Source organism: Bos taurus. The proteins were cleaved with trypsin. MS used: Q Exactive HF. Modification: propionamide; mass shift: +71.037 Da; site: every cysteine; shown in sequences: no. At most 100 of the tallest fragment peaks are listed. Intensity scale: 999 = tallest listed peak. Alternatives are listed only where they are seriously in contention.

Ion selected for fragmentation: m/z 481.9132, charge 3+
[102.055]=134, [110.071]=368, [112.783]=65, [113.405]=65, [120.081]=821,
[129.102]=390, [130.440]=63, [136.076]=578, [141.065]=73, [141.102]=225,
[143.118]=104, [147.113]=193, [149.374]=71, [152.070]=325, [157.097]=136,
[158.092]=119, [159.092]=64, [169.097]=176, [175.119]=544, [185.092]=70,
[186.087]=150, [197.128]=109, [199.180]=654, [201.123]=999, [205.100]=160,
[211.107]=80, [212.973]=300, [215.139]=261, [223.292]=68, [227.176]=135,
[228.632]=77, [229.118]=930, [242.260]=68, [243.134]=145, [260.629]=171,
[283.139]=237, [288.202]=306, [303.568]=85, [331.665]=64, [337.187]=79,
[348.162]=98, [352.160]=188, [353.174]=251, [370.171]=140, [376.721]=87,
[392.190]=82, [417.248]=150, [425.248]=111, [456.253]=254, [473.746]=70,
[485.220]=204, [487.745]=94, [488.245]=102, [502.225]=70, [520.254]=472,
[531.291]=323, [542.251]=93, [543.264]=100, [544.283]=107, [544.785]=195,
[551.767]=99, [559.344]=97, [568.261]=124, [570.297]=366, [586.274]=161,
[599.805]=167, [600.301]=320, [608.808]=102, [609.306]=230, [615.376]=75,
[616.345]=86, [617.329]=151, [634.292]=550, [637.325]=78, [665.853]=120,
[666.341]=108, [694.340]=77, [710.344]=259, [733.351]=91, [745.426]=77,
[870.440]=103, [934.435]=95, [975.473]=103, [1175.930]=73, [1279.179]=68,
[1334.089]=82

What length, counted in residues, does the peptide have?
Peptide length = 13 residues.

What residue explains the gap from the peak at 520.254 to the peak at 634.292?
For a gap of 114.038, the match is asparagine (N), with residue mass 114.043.

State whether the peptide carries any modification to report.
Affirmative: oxidation on M11.

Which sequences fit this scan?
DLLPANSVNPM[Oxidation]TR
Probability: 0.99

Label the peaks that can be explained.
201.12,a(2)+
229.12,b(2)+
634.29,y(5)+
175.12,y(1)+
520.25,y(4)+
570.30,y(5)-CH4SO+
456.25,y(4)-CH4SO+
283.14,int. PAN
260.63,y(4)++
599.81,y(11)-NH3++
370.17,int. PANS
158.09,y(1)-NH3+
870.44,y(8)-CH4SO+
551.77,y(10)++
934.44,y(8)+
211.11,b(2)-H2O+
228.63,y(4)-CH4SO++
694.34,b(7)-NH3+

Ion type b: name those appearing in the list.
b2.